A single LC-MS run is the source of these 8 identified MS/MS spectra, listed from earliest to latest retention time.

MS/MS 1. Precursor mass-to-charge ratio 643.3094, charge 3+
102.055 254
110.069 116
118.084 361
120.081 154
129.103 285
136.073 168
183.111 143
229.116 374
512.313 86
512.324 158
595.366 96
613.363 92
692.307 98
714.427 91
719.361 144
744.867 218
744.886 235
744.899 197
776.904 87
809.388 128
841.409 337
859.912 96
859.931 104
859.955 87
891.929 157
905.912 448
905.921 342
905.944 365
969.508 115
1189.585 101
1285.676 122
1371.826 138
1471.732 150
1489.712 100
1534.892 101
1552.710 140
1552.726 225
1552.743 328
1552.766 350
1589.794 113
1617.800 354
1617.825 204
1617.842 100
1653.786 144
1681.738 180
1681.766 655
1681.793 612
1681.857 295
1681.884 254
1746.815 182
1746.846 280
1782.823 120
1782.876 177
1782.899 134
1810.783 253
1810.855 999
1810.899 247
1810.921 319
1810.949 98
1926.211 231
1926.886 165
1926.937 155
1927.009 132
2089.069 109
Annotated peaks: y1 (118.084), b4 (512.324), b5 (613.363), b6 (714.427), b10 (1189.585), b12++ (719.361), b13 (1552.743), b13++ (776.904), b14 (1681.793), b14++ (841.409), b15 (1810.855), b15++ (905.921), y2-H2O (229.116), b5-H2O (595.366), b9-CH4SO (969.508), b14-CH4SO (1617.800), b15-CH4SO (1746.846), a14 (1653.786), a15 (1782.823), imm E (102.055), imm F (120.081)
Proposed peptides:
  RELLTTM(+15.99)GDRFTDEEV [very strong]
PTMs: oxidation on M7
Share of listed intensity explained: 40%
Backbone bonds with an ion: 8 of 15
Stretches of unproven order: R1-L4, M7-R10, F11-T12

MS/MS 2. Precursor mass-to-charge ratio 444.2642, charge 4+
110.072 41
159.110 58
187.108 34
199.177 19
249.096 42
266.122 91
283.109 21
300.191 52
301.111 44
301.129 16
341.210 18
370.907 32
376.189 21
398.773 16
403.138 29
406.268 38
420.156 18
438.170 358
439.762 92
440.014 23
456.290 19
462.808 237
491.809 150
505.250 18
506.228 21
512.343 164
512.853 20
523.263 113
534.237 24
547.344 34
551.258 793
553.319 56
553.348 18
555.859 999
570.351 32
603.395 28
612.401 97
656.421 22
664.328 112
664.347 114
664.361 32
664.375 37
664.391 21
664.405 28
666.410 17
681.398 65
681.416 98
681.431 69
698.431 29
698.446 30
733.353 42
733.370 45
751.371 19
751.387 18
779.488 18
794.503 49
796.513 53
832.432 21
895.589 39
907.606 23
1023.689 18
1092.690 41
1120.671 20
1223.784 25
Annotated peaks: y6 (698.446), y7++ (406.268), y8++ (462.808), y9 (1023.689), y9++ (512.343), y10++ (555.859), y10+++ (370.907), y11 (1223.784), y11++ (612.401), b2 (266.122), b4 (438.170), b5 (551.258), b6 (664.347), b7 (751.371), b7++ (376.189), y6-NH3 (681.416), y6-NH3++ (341.210), y7-NH3 (794.503), y10-H2O (1092.690), y10-NH3++ (547.344), y11-H2O++ (603.395), b2-NH3 (249.096), b4-H2O (420.156), b5-NH3 (534.237), b7-H2O (733.370), b8-H2O (832.432), a5 (523.263), precursor-H2O++++ (439.762), precursor-NH3++++ (440.014), int(SV-CO) (159.110), int(SV) (187.108), int(LSV) (300.191), int(QGD) (301.111), imm H (110.072), y9++ M+1 (512.853)
Proposed peptides:
  HQGDILSVIIPRARAK [very strong]
PTMs: none
Share of listed intensity explained: 79%
Backbone bonds with an ion: 8 of 15
Stretches of unproven order: H1-Q2, G3-D4, P11-K16

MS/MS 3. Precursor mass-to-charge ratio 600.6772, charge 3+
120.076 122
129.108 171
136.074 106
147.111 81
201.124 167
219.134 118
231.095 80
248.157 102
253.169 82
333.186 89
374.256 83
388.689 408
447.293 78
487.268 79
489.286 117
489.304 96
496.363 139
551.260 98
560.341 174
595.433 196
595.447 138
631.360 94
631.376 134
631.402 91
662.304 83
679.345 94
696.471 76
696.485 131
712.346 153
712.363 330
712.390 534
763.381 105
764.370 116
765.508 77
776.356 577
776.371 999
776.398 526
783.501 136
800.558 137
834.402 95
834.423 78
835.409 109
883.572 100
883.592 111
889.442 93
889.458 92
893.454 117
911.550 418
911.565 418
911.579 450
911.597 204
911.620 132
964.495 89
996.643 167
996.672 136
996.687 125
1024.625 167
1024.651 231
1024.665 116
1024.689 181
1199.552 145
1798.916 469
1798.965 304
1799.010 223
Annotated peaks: y3 (333.186), y5 (551.260), y7 (776.371), y7++ (388.689), y8 (889.458), b4 (496.363), b5 (595.433), b6 (696.471), b7 (783.501), b8 (911.565), b9 (1024.651), y5-CH4SO (487.268), y6-NH3 (662.304), y7-CH4SO (712.363), b2-NH3 (253.169), b7-H2O (765.508), b8-H2O++ (447.293), a8 (883.572), a9 (996.643)
Proposed peptides:
  IRLLVTSQLPQAM(+15.99)GTR [very strong]
PTMs: oxidation on M13
Share of listed intensity explained: 33%
Backbone bonds with an ion: 8 of 15
Stretches of unproven order: I1-L4, P10-Q11, A12-M13, G14-R16

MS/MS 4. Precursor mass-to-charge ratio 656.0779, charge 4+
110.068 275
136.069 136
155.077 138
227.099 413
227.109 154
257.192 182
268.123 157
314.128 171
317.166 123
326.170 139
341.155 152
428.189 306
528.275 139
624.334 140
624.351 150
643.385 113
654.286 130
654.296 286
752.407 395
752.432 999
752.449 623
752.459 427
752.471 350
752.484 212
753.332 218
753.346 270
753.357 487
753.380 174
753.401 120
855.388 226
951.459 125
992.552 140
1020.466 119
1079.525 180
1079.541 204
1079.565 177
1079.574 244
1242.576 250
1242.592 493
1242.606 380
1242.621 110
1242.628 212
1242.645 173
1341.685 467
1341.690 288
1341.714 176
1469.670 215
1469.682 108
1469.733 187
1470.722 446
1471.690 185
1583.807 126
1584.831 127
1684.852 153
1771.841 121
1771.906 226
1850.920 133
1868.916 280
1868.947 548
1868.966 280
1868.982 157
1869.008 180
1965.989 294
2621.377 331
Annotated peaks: y7 (752.449), y10 (1079.541), y11 (1242.606), y12 (1341.685), y13 (1470.722), y14 (1583.807), y15 (1684.852), y16 (1771.906), y17 (1868.947), b2 (155.077), b3 (341.155), b4 (428.189), b6 (654.286), b7 (753.357), y17-H2O (1850.920), b10-H2O (1020.466), int(PEV) (326.170), int(PSTLE) (528.275), y14 M+1 (1584.831)
Proposed peptides:
  GPWSPEVPSTLEVYSCHPPRSPAK [very strong]
PTMs: none
Share of listed intensity explained: 32%
Backbone bonds with an ion: 13 of 23
Stretches of unproven order: G1-P2, P5-E6, S15-H17, P18-K24

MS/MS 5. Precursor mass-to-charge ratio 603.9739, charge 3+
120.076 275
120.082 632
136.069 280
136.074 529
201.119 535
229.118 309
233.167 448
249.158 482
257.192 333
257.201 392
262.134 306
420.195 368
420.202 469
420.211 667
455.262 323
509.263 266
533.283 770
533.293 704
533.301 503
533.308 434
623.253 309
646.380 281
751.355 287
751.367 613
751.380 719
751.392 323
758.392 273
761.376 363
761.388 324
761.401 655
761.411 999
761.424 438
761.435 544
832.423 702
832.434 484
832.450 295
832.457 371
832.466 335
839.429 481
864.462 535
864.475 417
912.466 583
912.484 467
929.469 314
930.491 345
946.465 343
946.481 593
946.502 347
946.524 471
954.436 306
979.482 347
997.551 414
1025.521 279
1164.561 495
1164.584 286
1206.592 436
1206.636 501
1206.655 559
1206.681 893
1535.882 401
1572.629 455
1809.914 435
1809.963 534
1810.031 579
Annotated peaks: y2 (262.134), y4 (420.211), y5 (533.293), y6 (646.380), y7 (761.401), y8 (832.434), y9 (946.481), b5 (509.263), b7 (751.367), b8 (864.462), b11 (1164.561), b16++ (832.423), y9-NH3 (929.469), precursor (1809.914)
Proposed peptides:
  LNSHGLELNADILGTDK [strong]
PTMs: none
Share of listed intensity explained: 24%
Backbone bonds with an ion: 10 of 16
Stretches of unproven order: L1-G5, L6-E7, G14-T15

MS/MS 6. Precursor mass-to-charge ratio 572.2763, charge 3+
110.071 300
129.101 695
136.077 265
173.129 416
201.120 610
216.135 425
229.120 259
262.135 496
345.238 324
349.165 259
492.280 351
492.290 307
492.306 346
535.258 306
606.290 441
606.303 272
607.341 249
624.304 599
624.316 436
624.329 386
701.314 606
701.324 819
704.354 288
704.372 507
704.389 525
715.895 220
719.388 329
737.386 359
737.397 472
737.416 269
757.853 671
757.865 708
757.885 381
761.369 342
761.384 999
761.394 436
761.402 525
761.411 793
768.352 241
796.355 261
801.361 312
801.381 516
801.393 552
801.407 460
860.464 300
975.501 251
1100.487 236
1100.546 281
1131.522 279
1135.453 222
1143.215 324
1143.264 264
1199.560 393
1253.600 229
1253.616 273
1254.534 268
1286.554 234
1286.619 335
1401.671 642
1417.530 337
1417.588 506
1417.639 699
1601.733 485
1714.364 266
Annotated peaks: y2 (262.135), y3 (349.165), y4 (535.258), y5 (606.290), y6 (719.388), y9 (1100.487), y10 (1199.560), y11 (1286.619), y12 (1401.671), y12++ (701.314), y13++ (757.865), y14 (1601.733), y14++ (801.381), b2 (201.120), a2 (173.129), imm H (110.071)
Proposed peptides:
  LSIDSVEDHLAWSKD [very strong]
PTMs: none
Share of listed intensity explained: 27%
Backbone bonds with an ion: 11 of 14
Stretches of unproven order: E7-H9, K14-D15

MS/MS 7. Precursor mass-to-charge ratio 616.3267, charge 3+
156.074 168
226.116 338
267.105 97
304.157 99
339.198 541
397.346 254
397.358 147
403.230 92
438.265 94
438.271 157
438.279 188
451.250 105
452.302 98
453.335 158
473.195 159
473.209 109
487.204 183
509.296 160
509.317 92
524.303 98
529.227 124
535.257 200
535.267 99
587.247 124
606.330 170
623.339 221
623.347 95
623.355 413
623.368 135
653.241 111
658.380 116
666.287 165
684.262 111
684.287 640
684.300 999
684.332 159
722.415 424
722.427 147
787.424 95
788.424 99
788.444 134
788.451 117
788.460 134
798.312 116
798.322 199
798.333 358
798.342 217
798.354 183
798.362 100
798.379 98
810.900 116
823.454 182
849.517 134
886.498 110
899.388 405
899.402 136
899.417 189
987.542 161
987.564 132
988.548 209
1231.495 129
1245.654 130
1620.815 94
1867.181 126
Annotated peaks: y1 (156.074), y4 (473.195), y5 (587.247), y6 (684.300), y7 (798.342), y8 (899.388), y15 (1620.815), y15++ (810.900), b4 (452.302), b8 (849.517), y2-H2O (267.105), y6-H2O (666.287), int(PQLV) (438.271), int(PQLVA) (509.317), int(PNSTE) (529.227), int(PQLVAN) (623.355)
Proposed peptides:
  LIPQLVANVTNPNSTEH [very strong]
PTMs: none
Share of listed intensity explained: 30%
Backbone bonds with an ion: 9 of 16
Stretches of unproven order: P3-Q4, L5-N8, S14-E16

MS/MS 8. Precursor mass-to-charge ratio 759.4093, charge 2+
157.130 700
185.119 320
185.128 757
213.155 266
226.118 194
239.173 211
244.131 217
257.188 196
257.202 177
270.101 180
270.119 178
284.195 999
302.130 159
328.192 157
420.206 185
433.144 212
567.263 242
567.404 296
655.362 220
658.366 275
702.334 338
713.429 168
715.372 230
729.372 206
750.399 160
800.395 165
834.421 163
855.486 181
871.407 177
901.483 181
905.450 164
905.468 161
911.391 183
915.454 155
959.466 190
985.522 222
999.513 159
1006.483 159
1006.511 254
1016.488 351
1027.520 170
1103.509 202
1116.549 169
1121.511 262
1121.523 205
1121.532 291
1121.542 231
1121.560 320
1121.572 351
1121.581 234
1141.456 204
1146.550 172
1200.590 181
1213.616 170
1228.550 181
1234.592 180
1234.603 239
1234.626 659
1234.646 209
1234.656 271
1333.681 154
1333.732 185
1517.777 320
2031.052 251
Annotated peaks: y4 (420.206), y8 (834.421), y9 (905.450), y10 (1006.511), y11 (1121.532), y12 (1234.626), y13 (1333.681), b2 (185.128), b3 (284.195), b10 (985.522), b12 (1213.616), y7-H2O (729.372), y11-H2O (1103.509), y14-NH3++ (715.372), a2 (157.130), precursor-H2O++ (750.399), int(SDV) (302.130)
Proposed peptides:
  AIVLDTASDVLDKAS [very strong]
PTMs: none
Share of listed intensity explained: 36%
Backbone bonds with an ion: 9 of 14
Stretches of unproven order: A1-I2, S8-V10, K13-S15

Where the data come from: This sample is of Homo sapiens origin. Experimental condition: run type: fraction series; strain: IHW09060; material: HLA-homozygous B lymphoblastoid cells; medium: RPMI with 15% fetal bovine serum and sodium pyruvate; extract: HLA-DQ-bound peptides (SPVL3 antibody affinity eluate); fraction: RP-HPLC fraction 22. A protease was not used on the sample before the peptides were measured. Acquired on TripleTOF 5600.